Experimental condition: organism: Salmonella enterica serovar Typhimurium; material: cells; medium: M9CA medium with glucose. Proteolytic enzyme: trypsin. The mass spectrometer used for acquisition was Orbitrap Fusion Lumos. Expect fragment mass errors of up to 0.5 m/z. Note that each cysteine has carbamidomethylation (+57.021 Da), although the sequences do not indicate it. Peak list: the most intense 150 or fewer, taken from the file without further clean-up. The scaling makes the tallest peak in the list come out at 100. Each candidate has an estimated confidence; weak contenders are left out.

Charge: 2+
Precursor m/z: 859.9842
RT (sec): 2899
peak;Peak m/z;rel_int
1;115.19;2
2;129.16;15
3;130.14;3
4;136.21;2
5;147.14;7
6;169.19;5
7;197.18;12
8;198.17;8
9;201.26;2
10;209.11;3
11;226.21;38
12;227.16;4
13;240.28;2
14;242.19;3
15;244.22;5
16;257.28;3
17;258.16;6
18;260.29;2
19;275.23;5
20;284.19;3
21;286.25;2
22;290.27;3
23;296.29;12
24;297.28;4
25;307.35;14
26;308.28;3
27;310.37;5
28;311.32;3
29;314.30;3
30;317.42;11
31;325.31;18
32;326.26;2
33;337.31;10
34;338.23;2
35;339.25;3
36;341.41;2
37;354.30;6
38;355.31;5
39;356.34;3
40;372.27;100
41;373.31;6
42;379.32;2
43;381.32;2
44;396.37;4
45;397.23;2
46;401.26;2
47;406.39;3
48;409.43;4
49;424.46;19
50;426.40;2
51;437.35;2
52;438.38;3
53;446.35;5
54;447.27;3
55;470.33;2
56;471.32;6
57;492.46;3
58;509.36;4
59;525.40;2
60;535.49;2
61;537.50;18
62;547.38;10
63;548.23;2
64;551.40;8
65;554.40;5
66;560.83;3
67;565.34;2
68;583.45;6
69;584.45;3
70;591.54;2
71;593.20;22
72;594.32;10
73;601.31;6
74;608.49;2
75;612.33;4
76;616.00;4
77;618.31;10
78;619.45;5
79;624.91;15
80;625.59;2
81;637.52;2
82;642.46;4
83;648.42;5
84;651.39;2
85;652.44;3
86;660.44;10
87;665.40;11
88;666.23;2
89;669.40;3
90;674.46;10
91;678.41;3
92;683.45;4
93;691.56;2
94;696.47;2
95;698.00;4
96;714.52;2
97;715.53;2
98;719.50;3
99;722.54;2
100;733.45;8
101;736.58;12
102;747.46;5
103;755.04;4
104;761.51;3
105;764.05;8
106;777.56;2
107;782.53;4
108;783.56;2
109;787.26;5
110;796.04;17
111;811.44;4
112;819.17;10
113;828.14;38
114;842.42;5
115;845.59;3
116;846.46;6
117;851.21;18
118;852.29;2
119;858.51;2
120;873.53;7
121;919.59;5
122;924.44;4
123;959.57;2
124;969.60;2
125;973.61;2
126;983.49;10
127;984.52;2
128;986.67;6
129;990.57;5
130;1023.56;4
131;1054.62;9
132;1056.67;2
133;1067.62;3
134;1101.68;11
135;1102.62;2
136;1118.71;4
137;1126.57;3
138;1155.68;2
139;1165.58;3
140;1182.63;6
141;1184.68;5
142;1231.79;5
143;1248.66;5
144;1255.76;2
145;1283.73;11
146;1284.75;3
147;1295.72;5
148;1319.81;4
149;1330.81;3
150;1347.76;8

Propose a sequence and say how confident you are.
#1 KPVVLQAHLDM[Oxidation]VPQK, 0.99

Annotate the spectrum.
- 129.16: y1-H2O
- 147.14: y1
- 209.11: b2-NH3
- 226.21: b2
- 275.23: y2
- 307.35: b3-H2O
- 325.31: b3
- 354.30: y3-H2O
- 372.27: y3
- 373.31: y3 M+1
- 396.37: a4
- 406.39: b4-H2O
- 424.46: b4
- 471.32: y4
- 509.36: a5
- 537.50: b5
- 618.31: y5
- 619.45: y5 M+1
- 624.91: b11²⁺
- 665.40: b6
- 666.23: b6 M+1
- 674.46: b12²⁺
- 719.50: b7-NH3
- 733.45: y6
- 736.58: b7
- 796.04: y14²⁺
- 846.46: y7
- 851.21: precursor-H2O²⁺
- 873.53: b8
- 969.60: b9-NH3
- 983.49: y8
- 984.52: y8 M+1
- 986.67: b9
- 1054.62: y9
- 1101.68: b10
- 1102.62: b10 M+1
- 1182.63: y10
- 1231.79: b11-NH3
- 1248.66: b11
- 1295.72: y11
- 1330.81: b12-NH3
- 1347.76: b12

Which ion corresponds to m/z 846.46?
The m/z 846.46 peak is y7, meaning the last 7 residues (LDMVPQK), charge 1+.